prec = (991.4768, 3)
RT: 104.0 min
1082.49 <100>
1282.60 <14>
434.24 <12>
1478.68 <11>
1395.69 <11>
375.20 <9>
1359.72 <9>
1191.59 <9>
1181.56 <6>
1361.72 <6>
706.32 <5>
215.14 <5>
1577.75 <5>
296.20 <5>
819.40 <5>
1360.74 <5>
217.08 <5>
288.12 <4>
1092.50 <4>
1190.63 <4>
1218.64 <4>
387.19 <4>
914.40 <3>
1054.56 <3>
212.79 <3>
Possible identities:
1. RDAEAYLGDTVTDAVITVPAYFNDAER | very likely
Modifications: none
Elemental formula: C130H198N34O46
Mass error: -3.8 ppm
Observed mass: 2971.409 Da
Order not fixed by the main ion series: R1-Y6, G8-T10, V11-A14, P19-A20, Y21-D24, A25-R27
Peak identities: 375.20 = y3, 914.40 = y7, 1082.49 = y9, 1181.56 = y10, 1282.60 = y11, 1395.69 = y12, 706.32 = b6, 819.40 = b7, 1092.50 = b10, 1478.68 = b14, 1577.75 = b15, 215.14 = IT internal, 217.08 = DT internal, 288.12 = TDA internal, 387.19 = LGDT internal

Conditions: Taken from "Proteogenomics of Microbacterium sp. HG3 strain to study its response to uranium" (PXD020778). Taxon: Microbacterium sp. Conditions of this sample: strain: HG3. Protease: trypsin. Mass spectrometer: Q Exactive HF.